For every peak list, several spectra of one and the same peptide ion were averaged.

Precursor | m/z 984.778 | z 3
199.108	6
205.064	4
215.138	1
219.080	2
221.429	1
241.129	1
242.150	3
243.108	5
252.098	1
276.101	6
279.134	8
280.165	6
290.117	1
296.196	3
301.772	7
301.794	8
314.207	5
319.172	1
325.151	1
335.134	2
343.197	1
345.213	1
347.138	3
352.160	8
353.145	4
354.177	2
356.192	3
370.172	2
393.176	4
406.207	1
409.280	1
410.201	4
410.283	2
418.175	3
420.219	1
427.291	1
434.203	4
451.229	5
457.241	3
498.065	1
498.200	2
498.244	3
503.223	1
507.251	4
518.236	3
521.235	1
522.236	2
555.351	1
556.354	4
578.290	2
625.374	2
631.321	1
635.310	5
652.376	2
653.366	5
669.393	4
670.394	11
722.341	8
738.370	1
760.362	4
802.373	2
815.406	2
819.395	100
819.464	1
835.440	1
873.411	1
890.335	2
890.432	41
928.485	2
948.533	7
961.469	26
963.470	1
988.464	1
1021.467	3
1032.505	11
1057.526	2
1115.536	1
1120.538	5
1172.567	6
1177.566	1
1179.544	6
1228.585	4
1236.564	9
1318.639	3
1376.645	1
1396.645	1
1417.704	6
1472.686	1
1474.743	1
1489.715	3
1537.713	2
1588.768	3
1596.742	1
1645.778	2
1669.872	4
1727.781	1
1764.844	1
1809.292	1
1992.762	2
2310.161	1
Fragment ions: 319.17 is y3; 420.22 is y4; 507.25 is y5; 578.29 is y6; 635.31 is y7; 722.34 is y8; 819.40 is y9; 410.20 is y9^2+; 890.43 is y10; 961.47 is y11; 1032.51 is y12; 1179.54 is y13; 1236.56 is y14; 1596.74 is y18; 988.46 is y21^2+; 802.37 is y9-17; 873.41 is y10-17; 1115.54 is y13-64; 1172.57 is y14-64; 252.10 is b3-17; 352.16 is b4-98; 451.23 is b5-98; 760.36 is b15-98^2+; 241.13 is a3; 205.06 is int. GM[Oxidation]; 219.08 is int. M[Oxidation]A; 276.10 is int. GM[Oxidation]A; 290.12 is int. M[Oxidation]AA; 347.14 is int. GM[Oxidation]AA
Proposed sequence: GNPT[Phospho]VEAEVHLEGGFVGM[Oxidation]AAAPSGASTGSR [99%]
Elemental formula: C120H191N36O47PS | Monoisotopic mass: 2951.3121 Da | From protein: Enolase (eno, P0A6P9) | Protein positions: 17-46 | Protein's organism: Escherichia coli

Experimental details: Sample source (organism): Escherichia coli. Fragmentation = HCD.